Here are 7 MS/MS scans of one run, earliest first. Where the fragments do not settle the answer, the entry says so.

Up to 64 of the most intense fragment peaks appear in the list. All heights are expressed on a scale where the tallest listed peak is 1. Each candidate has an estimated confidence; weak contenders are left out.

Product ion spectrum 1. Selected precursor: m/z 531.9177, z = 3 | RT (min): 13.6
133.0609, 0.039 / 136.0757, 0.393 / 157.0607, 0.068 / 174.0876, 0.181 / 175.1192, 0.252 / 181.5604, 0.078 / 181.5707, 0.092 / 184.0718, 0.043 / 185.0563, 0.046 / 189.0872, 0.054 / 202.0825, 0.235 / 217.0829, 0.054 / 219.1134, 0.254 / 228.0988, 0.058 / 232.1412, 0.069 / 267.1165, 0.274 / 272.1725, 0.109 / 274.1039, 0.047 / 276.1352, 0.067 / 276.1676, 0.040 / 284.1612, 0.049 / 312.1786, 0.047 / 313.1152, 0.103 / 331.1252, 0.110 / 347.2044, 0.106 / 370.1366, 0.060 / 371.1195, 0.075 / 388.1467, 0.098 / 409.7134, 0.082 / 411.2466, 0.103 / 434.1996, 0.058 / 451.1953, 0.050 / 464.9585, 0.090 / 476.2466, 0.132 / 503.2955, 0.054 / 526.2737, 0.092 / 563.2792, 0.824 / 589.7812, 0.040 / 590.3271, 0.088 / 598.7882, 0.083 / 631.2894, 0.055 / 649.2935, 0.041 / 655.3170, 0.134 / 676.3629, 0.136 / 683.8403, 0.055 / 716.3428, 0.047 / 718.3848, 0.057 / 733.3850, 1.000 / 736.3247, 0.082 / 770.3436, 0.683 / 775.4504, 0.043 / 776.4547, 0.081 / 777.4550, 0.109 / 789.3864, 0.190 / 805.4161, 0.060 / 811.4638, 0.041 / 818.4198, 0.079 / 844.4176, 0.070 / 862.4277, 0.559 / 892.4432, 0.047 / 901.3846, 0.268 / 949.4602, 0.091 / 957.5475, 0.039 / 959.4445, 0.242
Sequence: YK[+42.0106]EEM[+15.9949]HQSLSQR
Chance of being right: 85%
PTMs: acetylation on K2 and oxidation on M5
Molecular formula: C66H104N20O24S
Marked peaks: 136.0757: imm(Y), 175.1192: y1, 590.3271: y5, 718.3848: y6, 503.2955: y4
Another precursor seems to contribute: NSEGISEATR (2+, m/z 532.26): 202.0825: b2, 276.1676: y2, 331.1252: b3, 347.2044: y3, 388.1467: b4, 476.2466: y4, 563.2792: y5, 676.3629: y6, 733.3850: y7, 862.4277: y8, 949.4602: y9

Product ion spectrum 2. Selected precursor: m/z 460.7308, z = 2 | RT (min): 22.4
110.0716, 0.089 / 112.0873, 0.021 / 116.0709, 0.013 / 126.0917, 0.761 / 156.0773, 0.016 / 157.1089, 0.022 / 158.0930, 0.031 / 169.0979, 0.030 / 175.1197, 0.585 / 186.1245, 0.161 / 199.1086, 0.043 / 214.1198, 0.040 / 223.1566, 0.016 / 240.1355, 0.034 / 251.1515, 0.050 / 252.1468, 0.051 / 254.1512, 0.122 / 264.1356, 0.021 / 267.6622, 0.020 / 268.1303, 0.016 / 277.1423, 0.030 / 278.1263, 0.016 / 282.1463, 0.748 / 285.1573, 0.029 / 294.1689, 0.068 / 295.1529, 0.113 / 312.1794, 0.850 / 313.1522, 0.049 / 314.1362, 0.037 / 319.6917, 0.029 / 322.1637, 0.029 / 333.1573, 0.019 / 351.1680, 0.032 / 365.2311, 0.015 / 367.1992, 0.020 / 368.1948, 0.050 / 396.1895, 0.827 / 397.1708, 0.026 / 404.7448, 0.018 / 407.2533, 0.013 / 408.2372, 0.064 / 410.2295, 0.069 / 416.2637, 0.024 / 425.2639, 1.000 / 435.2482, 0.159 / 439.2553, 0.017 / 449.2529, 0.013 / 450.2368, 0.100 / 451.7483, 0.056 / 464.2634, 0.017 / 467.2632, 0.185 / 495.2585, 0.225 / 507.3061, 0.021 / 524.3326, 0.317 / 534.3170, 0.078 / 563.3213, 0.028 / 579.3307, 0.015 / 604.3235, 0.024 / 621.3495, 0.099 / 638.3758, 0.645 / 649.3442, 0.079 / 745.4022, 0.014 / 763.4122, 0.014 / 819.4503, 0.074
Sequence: DM[+15.9949]ELIQR
Chance of being right: 75%
Marked peaks: 175.1197: y1, 158.0930: y1-NH3, 416.2637: y3, 157.1089: y1-H2O, 112.0873: imm(R-NH3)

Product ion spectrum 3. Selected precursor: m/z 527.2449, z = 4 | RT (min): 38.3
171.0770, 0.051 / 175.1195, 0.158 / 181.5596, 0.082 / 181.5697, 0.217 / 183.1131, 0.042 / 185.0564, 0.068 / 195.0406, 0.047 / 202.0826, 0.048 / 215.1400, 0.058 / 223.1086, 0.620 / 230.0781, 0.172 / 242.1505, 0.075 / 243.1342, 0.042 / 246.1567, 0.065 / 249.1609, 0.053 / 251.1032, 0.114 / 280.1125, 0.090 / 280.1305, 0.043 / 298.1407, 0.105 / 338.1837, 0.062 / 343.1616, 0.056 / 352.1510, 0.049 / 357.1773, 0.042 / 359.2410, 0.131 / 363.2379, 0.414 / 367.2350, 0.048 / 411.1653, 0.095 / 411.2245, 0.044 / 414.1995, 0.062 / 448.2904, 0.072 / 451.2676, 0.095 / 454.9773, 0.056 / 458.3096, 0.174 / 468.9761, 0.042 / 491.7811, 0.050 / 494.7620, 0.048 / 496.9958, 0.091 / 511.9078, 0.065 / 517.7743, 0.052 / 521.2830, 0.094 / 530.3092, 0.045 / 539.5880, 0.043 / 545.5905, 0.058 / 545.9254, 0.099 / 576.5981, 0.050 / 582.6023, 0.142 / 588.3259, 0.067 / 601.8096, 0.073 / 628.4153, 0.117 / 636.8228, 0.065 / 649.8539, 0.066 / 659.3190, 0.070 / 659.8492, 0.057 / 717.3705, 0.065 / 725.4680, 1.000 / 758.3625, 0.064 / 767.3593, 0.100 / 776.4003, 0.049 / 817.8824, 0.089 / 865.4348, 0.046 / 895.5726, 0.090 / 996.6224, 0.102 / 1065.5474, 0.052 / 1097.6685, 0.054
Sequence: DNIETSEDHSLNYHIYR
Chance of being right: 99%
PTMs: none
Molecular formula: C90H132N26O33
Marked peaks: 230.0781: b2, 175.1195: y1, 767.3593: y12^2+, 545.9254: y13^3+ M+1, 451.2676: y3, 817.8824: y13^2+, 601.8096: y9^2+, 659.3190: y10^2+, 588.3259: y4, 511.9078: y12^3+, 338.1837: y2, 545.5905: y13^3+, 343.1616: b3, 1065.5474: y8, 202.0826: a2, 865.4348: y6

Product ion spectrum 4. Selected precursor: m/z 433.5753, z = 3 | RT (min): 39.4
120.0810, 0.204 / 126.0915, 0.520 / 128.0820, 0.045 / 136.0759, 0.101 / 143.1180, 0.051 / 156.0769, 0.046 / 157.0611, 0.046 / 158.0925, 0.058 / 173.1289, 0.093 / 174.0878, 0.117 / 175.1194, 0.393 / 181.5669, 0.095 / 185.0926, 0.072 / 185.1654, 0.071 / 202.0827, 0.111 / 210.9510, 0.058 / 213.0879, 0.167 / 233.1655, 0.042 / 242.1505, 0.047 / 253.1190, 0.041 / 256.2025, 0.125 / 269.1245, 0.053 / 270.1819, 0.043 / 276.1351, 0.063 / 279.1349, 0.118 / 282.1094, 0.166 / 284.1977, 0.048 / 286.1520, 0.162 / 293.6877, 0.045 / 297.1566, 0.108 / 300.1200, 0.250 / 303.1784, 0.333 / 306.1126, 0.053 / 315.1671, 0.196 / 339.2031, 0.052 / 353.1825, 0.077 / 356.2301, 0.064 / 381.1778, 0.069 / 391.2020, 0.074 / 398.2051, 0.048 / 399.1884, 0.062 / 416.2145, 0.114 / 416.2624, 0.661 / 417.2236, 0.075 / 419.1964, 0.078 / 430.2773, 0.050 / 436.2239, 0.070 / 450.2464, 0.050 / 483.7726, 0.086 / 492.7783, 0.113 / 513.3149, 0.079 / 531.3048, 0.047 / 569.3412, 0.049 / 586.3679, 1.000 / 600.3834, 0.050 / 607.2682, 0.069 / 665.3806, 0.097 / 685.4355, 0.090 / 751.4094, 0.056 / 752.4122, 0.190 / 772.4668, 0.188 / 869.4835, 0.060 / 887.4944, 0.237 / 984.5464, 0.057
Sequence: NSLPDSVK[+42.0106]IQR
Chance of being right: 99%
PTMs: acetylation on K8
Molecular formula: C55H95N17O19
Marked peaks: 586.3679: y4, 416.2624: y3, 126.0915: imm(K(ac)-NH3), 175.1194: y1, 303.1784: y2, 300.1200: int(PDS), 887.4944: y7, 315.1671: b3, 772.4668: y6, 213.0879: int(PD), 282.1094: int(PDS-H2O), 286.1520: y2-NH3, 256.2025: int(K[+42.0106]I-CO), 174.0878: a2, 492.7783: y8^2+, 202.0827: b2, 297.1566: b3-H2O, 685.4355: y5, 483.7726: y8-H2O^2+, 185.0926: int(PD-CO), 399.1884: int(PDSV), 869.4835: y7-H2O, 158.0925: y1-NH3, 984.5464: y8, 143.1180: imm(K(ac)), 569.3412: y4-NH3, 284.1977: int(K[+42.0106]I), 242.1505: int(IQ), 293.6877: y4^2+, 270.1819: int(VK[+42.0106])

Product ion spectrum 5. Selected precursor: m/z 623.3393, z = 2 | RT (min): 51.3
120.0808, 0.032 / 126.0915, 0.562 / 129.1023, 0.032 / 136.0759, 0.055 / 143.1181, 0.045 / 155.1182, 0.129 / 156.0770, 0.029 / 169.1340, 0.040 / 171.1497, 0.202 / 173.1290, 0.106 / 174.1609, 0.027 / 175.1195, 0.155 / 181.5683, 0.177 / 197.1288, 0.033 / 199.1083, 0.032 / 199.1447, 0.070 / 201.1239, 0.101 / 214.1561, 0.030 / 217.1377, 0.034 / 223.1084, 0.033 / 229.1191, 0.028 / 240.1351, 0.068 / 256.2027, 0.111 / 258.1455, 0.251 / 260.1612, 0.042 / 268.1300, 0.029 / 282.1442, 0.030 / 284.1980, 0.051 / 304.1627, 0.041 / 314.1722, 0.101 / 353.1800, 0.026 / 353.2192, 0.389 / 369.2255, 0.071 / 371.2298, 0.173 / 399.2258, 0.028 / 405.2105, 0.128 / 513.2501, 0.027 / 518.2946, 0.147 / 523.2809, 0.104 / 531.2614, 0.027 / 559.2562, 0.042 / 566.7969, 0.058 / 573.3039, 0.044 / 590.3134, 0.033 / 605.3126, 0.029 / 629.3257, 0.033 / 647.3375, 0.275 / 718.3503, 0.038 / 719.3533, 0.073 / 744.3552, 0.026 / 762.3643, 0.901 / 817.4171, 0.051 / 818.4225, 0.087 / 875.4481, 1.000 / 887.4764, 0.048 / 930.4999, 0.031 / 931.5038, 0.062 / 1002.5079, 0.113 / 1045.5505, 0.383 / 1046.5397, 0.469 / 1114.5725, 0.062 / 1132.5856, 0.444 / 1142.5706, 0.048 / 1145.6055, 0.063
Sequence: ISK[+42.0106]LDELTER
Chance of being right: 99%
PTMs: acetylation on K3
Molecular formula: C53H92N14O20
Marked peaks: 875.4481: y7, 762.3643: y6, 126.0915: imm(K(ac)-NH3), 1132.5856: y9, 353.2192: b3-H2O, 1045.5505: y8, 647.3375: y5, 258.1455: int(SK[+42.0106]), 371.2298: b3, 175.1195: y1, 518.2946: y4, 405.2105: y3, 256.2027: int(K[+42.0106]L-CO), 173.1290: a2, 523.2809: y8^2+, 201.1239: b2, 240.1351: int(SK[+42.0106]-H2O), 1114.5725: y9-H2O, 566.7969: y9^2+, 284.1980: int(K[+42.0106]L), 143.1181: imm(K(ac)), 304.1627: y2, 629.3257: y5-H2O, 229.1191: int(LD), 399.2258: int(K[+42.0106]LD), 744.3552: y6-H2O

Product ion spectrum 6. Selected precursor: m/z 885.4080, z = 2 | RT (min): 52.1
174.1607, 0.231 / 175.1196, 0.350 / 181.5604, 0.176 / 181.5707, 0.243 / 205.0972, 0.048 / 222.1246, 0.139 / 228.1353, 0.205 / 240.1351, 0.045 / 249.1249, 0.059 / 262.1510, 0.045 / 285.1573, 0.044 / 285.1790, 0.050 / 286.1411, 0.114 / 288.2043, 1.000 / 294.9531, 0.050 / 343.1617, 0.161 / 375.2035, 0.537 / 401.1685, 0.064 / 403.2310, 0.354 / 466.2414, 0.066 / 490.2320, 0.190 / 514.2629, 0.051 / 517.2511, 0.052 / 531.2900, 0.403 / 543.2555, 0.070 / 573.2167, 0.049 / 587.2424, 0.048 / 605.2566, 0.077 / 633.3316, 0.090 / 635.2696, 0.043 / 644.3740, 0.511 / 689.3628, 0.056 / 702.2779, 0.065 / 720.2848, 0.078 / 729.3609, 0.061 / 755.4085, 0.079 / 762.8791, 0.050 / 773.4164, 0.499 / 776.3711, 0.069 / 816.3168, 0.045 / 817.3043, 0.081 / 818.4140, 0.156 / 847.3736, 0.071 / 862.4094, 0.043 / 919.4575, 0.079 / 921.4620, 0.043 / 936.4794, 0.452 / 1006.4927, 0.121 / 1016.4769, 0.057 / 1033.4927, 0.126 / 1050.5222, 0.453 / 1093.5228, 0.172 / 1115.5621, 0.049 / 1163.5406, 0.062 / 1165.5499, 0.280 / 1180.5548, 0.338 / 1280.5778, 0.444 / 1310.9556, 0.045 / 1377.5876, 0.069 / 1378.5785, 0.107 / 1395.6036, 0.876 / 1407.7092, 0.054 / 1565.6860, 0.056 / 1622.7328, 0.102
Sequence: FGK[+42.0106]DDDNYELQDIR
Chance of being right: 99%
PTMs: acetylation on K3
Molecular formula: C76H112N20O29
Marked peaks: 288.2043: y2, 1395.6036: y11, 375.2035: b3, 644.3740: y5, 773.4164: y6, 1050.5222: y8, 936.4794: y7, 1280.5778: y10, 531.2900: y4, 403.2310: y3, 175.1196: y1, 1165.5499: y9, 228.1353: int(GK[+42.0106]), 490.2320: b4, 343.1617: int(GK[+42.0106]D), 1033.4927: y8-NH3, 286.1411: int(K[+42.0106]D), 1378.5785: y11-NH3, 1622.7328: y13, 817.3043: b7-NH3, 919.4575: y7-NH3, 755.4085: y6-H2O, 720.2848: b6, 605.2566: b5, 1377.5876: y11-H2O, 702.2779: b6-H2O, 401.1685: int(K[+42.0106]DD), 517.2511: y8-NH3^2+, 514.2629: y4-NH3, 205.0972: b2, 587.2424: b5-H2O, 816.3168: b7-H2O

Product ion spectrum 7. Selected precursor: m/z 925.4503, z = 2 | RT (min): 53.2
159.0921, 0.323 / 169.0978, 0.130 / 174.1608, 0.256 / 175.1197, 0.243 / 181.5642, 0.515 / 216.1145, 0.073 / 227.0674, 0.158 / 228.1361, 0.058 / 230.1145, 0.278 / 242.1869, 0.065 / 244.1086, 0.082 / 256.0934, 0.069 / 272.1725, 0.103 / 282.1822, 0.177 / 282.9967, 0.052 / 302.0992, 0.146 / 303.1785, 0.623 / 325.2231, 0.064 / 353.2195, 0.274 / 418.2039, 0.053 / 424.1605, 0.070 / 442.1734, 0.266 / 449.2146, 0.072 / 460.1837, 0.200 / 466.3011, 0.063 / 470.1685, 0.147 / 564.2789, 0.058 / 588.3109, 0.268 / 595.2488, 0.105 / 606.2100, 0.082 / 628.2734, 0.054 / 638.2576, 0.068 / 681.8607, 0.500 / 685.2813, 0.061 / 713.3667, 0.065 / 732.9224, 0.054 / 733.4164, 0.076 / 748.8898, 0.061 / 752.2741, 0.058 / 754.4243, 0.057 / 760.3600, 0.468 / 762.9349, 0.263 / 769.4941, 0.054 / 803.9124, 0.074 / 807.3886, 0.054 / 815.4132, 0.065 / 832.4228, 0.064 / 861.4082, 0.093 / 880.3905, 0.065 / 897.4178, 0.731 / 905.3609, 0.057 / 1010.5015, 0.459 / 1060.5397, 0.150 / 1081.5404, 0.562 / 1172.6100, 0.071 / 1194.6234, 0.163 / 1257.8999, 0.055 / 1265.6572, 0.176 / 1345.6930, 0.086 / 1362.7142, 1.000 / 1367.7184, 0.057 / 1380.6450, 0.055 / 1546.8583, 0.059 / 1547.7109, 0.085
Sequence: EDGWPALAIHGDK[+42.0106]DQR
Chance of being right: 99%
PTMs: acetylation on K13
Molecular formula: C80H120N24O27
Marked peaks: 1362.7142: y12, 897.4178: y7, 303.1785: y2, 1081.5404: y9, 681.8607: y12^2+, 760.3600: y6, 1010.5015: y8, 159.0921: imm(W), 353.2195: int(PALA), 588.3109: y4, 175.1197: y1, 282.1822: int(PAL), 1265.6572: y11, 1194.6234: y10, 227.0674: b2-H2O, 470.1685: b4-H2O, 302.0992: b3, 169.0978: int(PA), 1345.6930: y12-NH3, 1547.7109: b14, 244.1086: int(GW), 216.1145: int(GW-CO), 638.2576: b6-H2O, 880.3905: y7-NH3, 466.3011: int(PALAI), 418.2039: y3

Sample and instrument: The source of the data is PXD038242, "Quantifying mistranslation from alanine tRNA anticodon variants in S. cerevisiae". The sample material stems from Saccharomyces cerevisiae. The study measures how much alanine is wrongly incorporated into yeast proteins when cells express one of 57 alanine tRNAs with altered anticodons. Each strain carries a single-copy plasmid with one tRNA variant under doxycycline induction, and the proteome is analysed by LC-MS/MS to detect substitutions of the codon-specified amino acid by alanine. Sample conditions: material: cells; medium: medium lacking leucine and uracil. Digested with trypsin. The peptide ions were fragmented by HCD; the mass spectrometer was Orbitrap Eclipse.